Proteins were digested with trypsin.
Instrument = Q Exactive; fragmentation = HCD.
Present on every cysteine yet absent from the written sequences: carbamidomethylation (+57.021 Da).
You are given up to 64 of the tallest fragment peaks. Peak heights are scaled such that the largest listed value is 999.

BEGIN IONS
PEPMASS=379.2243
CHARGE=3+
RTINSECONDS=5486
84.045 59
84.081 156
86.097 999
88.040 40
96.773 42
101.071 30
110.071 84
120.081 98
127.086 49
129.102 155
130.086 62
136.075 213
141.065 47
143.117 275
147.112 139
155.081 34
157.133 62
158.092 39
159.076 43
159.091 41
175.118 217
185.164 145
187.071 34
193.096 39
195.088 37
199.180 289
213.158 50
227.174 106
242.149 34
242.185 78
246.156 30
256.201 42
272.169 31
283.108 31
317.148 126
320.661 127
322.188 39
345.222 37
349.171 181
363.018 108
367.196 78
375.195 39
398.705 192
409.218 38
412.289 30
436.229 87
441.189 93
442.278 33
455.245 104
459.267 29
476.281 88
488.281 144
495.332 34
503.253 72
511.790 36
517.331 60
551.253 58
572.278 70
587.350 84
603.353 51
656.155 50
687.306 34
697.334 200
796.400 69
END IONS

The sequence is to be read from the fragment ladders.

The uncharged mass of the precursor at m/z 379.2243 (3+) is 1134.651 Da.

The y series goes from the C-terminus, and its starting value is water plus a proton (19.018):
y1 175.118: +156.100 = R
y3 375.195: +200.077 = maybe A + E; order not shown
y4 503.253: +128.058 = Q
y6 697.334: +194.081 = maybe G + H; order not shown
y7 796.400: +99.066 = V
Going from the last y ion to the whole peptide (MH+): 339.26 = residues not identified by this step

These singly charged ions give only part of the sequence: [339.26 Da]V[194.081 Da]Q[200.077 Da]R.

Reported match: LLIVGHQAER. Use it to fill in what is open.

Gap 339.26 -> LLI (339.252)
Gap 194.081 -> GH (194.080)
Gap 200.077 -> AE (200.080)
Total: 1134.651 Da calculated, 1134.651 Da from the precursor.

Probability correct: 0.99
Identified fragments: y1 +R at 175.118 | y3 +AE at 375.195 | y4 +Q at 503.253 | y5²⁺ +H at 320.661 | y6 +G at 697.334 | y6²⁺ at 349.171 | y7 +V at 796.400 | y7²⁺ at 398.705 | y8²⁺ +I at 455.245 | y9²⁺ +L at 511.790 | b2 +LL at 227.174 | y1-NH3 at 158.092 | a2 at 199.180 | internal IV-CO at 185.164 | internal GH at 195.088 | internal IV at 213.158 | immonium E-H2O at 84.045 | immonium L/I at 86.097 | immonium Q at 101.071 | immonium H at 110.071